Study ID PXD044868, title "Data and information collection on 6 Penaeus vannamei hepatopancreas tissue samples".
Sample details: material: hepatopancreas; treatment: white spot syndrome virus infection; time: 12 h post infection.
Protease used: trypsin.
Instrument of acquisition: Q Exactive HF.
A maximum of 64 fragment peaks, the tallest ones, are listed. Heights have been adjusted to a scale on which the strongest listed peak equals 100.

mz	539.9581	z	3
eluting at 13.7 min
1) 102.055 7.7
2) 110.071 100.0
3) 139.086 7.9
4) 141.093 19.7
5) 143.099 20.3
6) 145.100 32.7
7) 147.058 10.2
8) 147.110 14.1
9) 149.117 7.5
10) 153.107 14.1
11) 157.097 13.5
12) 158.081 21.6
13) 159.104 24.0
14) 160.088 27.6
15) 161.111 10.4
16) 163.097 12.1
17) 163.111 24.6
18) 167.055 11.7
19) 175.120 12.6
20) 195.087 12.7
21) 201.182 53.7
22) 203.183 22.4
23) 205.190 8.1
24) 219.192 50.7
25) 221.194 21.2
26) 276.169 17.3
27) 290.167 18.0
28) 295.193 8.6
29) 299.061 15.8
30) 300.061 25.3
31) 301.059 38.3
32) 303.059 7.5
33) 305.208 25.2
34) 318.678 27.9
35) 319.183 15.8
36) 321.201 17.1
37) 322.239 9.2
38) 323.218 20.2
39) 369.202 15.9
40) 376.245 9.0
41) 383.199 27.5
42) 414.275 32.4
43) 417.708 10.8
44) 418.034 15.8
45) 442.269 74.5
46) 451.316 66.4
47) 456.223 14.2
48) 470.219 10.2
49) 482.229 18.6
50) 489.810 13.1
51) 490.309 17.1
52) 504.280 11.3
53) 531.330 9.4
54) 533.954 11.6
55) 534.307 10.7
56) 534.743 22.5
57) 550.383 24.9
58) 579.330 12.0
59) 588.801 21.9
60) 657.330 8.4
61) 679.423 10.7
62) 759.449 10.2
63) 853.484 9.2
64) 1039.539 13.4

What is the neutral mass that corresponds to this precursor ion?
The neutral mass is 1616.852 Da, from (m/z − 1.00728) × 3.

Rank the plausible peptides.
(itraq8)-HHGEC(pam)EVK(itraq8)
Match confidence: fairly confident, 90%

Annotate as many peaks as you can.
* 102.055 = imm. E
* 110.071 = imm. H
* 290.167 = b2²⁺
* 305.208 = tag ion
* 318.678 = b3²⁺
* 383.199 = b4²⁺
* 414.275 = a1
* 442.269 = b1
* 451.316 = y1
* 470.219 = b5²⁺
* 533.954 = precursor-H2O³⁺
* 534.743 = b6²⁺
* 550.383 = y2
* 579.330 = b2
* 588.801 = y7²⁺
* 679.423 = y3
* 1039.539 = y6

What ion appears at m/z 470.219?
You are looking at b5²⁺ at m/z 470.219, which corresponds to the first 5 residues (HHGEC), charge 2+.

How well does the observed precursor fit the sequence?
Calc. m/z 539.9591, error -1.8 ppm.